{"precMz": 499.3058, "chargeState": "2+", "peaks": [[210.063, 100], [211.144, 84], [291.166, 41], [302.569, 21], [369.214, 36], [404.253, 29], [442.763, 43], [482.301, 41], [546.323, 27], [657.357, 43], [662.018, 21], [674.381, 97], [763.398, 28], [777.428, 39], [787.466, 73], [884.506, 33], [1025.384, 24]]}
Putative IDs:
  IPIQAAIGSK, firm
Formula: C45H80N12O13; Calculated monoisotopic mass: 996.5968 Da; Mass error: +0.3 ppm; Share of listed intensity explained: 56%; Bond coverage: 6 of 9; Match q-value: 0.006; From protein: Elongation factor 4 (lepA, B1XK44); Observed mass: 996.597 Da; Order not fixed by the main ion series: G8-K10
Fragment ions: b2 at 211.144, y3 at 291.166, y4 at 404.253, y9²⁺ at 442.763, y6 at 546.323, y7-NH3 at 657.357, y7 at 674.381, y8 at 787.466

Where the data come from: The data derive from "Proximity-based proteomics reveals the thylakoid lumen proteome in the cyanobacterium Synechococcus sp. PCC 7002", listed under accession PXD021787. Species listed for the study: Synechococcus sp. and Picosynechococcus sp. PCC 7002. Sample details: strain: PCC 7002; material: cells; medium: A+ medium, 37 °C, continuous light; treatment: biotin-phenol 2.5 mM 30 min then H2O2 10 mM 1 min (APEX2 labelling); extract: streptavidin enrichment of biotinylated proteins, on-bead trypsin digest. Protein cleavage by trypsin. Spectra were acquired on Q Exactive HF-X. Processing: isotope clusters collapsed and converted to charge 1; other peaks left as measured.